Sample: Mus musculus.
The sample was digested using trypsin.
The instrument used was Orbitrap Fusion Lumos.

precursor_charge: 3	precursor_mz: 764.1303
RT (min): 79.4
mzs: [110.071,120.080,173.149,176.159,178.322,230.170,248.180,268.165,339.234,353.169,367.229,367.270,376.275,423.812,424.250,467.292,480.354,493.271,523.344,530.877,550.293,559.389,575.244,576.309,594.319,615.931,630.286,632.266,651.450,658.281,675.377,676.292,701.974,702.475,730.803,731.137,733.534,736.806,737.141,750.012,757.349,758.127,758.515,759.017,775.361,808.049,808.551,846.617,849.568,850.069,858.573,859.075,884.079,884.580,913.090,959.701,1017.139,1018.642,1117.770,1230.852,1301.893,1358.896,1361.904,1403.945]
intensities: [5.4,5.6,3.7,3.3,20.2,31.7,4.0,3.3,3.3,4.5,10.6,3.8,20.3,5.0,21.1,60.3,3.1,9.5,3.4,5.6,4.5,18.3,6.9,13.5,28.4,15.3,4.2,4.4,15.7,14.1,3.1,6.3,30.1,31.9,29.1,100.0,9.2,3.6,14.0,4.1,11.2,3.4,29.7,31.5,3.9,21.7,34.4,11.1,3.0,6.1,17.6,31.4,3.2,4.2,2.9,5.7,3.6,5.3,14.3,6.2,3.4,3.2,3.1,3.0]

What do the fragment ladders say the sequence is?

The precursor at m/z 764.1303 with charge 3+ has a neutral mass of 2289.369 Da.

Series: y; read from: C-terminus; start: water plus a proton (19.018):
y1 376.275: +357.257 = K(+229.16)
y2 733.534: +357.259 = K(+229.16)
y3 846.617: +113.083 = L/I
y4 959.701: +113.084 = L/I
y6 1117.770: +158.069 = a gap consistent with A + S, or G + T
y7 1230.852: +113.082 = L/I
y8 1301.893: +71.041 = A
Delta (MH+ - last y): 988.48 = an open gap

Stepping through the b ions from the N-terminus, beginning from a proton (1.007):
b1 367.229: +366.222 = H with the terminal +229.16
b2 424.250: +57.021 = G
b3 575.244: +150.994 = C(+47.98)
b4 676.292: +101.048 = T
b5 775.361: +99.069 = V

From b 775.361, y 1301.893 and the neutral mass: 214.13 = a gap consistent with L/I + T

These singly charged ions give only part of the sequence: [TMT6plex]-HGC[Trioxidation]TV<214.13>AL<158.069>LLK[TMT6plex]K[TMT6plex]. Mass does not tell L from I, so L stands for either.

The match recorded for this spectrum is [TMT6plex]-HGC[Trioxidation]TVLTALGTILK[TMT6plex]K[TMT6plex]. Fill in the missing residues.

LT weighs 214.132, for the gap of 214.13.
GT weighs 158.069, for the gap of 158.069.
The whole peptide comes to 2289.370 Da, against 2289.369 measured.

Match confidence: very likely
Labelled peaks:
imm(H)	110.071
whole tag	230.170
a1	339.234
b1	367.229
y2(2+)	367.270
y1	376.275
y3(2+)	423.812
b2	424.250
y4(2+)	480.354
y5(2+)	530.877
y6(2+)	559.389
b3	575.244
y7(2+)	615.931
y8(2+)	651.450
b4-H2O	658.281
b4	676.292
y9(2+)	701.974
y9(2+) iso1	702.475
y2	733.534
b5-H2O	757.349
precursor-H2O(3+)	758.127
y10(2+)	758.515
y10(2+) iso1	759.017
b5	775.361
y11(2+)	808.049
y11(2+) iso1	808.551
y3	846.617
y12-H2O(2+)	849.568
y12(2+)	858.573
y12(2+) iso1	859.075
y4	959.701
y6	1117.770
y7	1230.852
y8	1301.893